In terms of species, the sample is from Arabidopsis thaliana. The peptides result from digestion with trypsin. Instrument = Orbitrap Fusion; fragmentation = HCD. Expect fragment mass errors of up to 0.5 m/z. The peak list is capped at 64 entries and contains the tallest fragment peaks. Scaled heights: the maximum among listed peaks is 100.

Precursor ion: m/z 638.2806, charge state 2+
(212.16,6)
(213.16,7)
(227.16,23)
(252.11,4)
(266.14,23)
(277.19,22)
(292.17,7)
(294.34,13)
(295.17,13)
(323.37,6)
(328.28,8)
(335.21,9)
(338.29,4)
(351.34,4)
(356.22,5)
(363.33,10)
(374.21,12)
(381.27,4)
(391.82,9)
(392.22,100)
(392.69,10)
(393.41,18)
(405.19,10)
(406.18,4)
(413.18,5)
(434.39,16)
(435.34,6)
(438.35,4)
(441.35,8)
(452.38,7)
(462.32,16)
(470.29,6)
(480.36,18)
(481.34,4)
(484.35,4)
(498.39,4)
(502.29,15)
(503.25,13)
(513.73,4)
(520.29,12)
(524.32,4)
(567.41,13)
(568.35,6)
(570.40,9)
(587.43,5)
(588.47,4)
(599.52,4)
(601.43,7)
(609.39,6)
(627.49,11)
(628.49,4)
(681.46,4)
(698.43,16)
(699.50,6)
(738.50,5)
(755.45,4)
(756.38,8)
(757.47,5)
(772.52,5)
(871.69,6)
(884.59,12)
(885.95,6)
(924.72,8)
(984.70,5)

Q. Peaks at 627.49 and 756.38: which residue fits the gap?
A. gap=128.89; residue=glutamate (E); residue mass=129.04

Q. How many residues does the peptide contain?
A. Residue count: 11.

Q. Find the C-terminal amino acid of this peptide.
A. That is methionine (M).

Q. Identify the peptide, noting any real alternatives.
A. EGPPVFEQPEM(+15.99) (secure)

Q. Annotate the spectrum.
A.
b3-H2O	266.14
y2-H2O	277.19
y2	295.17
b4-H2O	363.33
y3-H2O	374.21
b4	381.27
y3	392.22
b5-H2O	462.32
b5	480.36
b5 M+1	481.34
y4-H2O	502.29
y4	520.29
b6-H2O	609.39
b6	627.49
b6 M+1	628.49
b7-H2O	738.50
b7	756.38
b7 M+1	757.47
b8	884.59

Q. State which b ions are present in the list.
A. b4, b5, b6, b7 and b8.

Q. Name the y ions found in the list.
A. y2, y3 and y4.